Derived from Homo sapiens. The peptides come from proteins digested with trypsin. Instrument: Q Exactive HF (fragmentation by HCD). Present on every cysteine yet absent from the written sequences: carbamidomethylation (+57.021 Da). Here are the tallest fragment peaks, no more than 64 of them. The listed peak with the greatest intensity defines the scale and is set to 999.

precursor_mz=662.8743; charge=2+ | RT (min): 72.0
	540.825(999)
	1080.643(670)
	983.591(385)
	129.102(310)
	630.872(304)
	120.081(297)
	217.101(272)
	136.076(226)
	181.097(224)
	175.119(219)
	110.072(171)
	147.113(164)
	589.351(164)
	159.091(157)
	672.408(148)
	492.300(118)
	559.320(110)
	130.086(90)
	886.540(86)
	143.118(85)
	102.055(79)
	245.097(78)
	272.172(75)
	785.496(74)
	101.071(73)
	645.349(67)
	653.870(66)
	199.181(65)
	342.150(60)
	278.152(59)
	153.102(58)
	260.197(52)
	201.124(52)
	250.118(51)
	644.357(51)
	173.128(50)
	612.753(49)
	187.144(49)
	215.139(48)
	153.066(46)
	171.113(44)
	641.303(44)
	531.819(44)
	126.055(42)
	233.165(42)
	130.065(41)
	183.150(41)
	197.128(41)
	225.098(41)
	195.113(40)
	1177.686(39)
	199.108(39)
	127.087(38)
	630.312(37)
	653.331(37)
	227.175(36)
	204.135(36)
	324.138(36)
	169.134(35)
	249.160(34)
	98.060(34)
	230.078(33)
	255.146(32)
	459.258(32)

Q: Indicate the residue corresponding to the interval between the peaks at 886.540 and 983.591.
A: The observed gap, 97.051, agrees with the residue mass of proline (P), 97.053.

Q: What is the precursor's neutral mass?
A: Result 1323.734 Da; calc: (m/z − 1.00728) × 2.

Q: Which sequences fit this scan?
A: M(+15.99)PPPTILSTVPR
Confidence: 0.99

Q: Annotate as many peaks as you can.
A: 169.134: VP-CO internal | 171.113: PT-CO internal | 173.128: LS-CO internal | 175.119: y1 | 181.097: b2-CH4SO | 187.144: TI-CO internal | 195.113: PP internal | 197.128: VP internal | 199.108: PT internal | 199.181: IL-CO internal | 201.124: LS internal | 215.139: TI internal | 217.101: a2 | 227.175: IL internal | 245.097: b2 | 255.146: y2-NH3 | 272.172: y2 | 278.152: b3-CH4SO | 324.138: b3-H2O | 342.150: b3 | 492.300: y9++ | 531.819: y10-H2O++ | 540.825: y10++ | 559.320: y5 | 589.351: y11++ | 630.872: prec-CH4SO++ | 653.331: b6 | 653.870: prec-H2O++ | 672.408: y6 | 785.496: y7 | 886.540: y8 | 983.591: y9 | 1080.643: y10 | 1177.686: y11

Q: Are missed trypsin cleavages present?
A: The peptide contains none.

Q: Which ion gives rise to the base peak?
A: The ion observed at m/z 540.825 is y10++. It represents the last 10 residues (PPTILSTVPR), charge 2+.